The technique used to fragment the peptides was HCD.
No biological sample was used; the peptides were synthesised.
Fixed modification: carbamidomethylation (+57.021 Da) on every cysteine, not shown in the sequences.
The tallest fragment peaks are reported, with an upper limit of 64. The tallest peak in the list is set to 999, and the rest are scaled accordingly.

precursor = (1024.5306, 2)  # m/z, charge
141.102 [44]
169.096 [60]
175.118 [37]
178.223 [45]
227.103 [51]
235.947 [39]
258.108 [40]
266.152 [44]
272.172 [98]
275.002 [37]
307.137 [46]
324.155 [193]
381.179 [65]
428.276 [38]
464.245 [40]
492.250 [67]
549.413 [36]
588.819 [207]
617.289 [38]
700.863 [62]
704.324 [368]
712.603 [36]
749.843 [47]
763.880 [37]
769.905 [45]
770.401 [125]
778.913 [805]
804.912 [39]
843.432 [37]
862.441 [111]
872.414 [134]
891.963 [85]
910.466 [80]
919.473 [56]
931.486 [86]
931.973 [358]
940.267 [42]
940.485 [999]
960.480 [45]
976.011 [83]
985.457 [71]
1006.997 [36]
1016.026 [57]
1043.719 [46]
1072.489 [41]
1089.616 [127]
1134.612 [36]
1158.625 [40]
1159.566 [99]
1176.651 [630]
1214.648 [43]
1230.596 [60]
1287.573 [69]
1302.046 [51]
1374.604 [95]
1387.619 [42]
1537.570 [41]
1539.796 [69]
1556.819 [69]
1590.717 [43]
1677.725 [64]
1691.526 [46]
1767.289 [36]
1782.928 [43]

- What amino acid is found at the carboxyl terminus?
  Arginine, symbol R.

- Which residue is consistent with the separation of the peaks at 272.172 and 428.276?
  gap=156.104; residue=arginine (R); residue mass=156.101

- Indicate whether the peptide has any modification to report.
  None to report.

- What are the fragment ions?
  940.485 y18^2, 778.913 y15^2, 1176.651 y11, 931.973 y18-17^2, 588.819 y11^2, 324.155 int. PPE, 872.414 b9, 1089.616 y10, 770.401 y15-17^2, 272.172 y2, 931.486 y18-18^2, 891.963 y17^2, 976.011 y19^2, 1539.796 y15-17, 1556.819 y15, 492.250 b5, 381.179 int. PPAD, 169.096 b2, 1016.026 precursor-17^2, 227.103 int. PE, 769.905 y15-18^2, 141.102 a2, 266.152 b3, 1782.928 y17, 1158.625 y11-18, 428.276 y3, 843.432 y16^2, 175.118 y1

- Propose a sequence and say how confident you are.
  {"PAPPEPPADSPPAGPLERPR": 0.99}

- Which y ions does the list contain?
  y1, y2, y3, y10, y11, y15, y16, y17, y18 and y19.

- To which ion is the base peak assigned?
  m/z 940.485 is labelled y18^2, which refers to the last 18 residues (PPEPPADSPPAGPLERPR), charge 2+.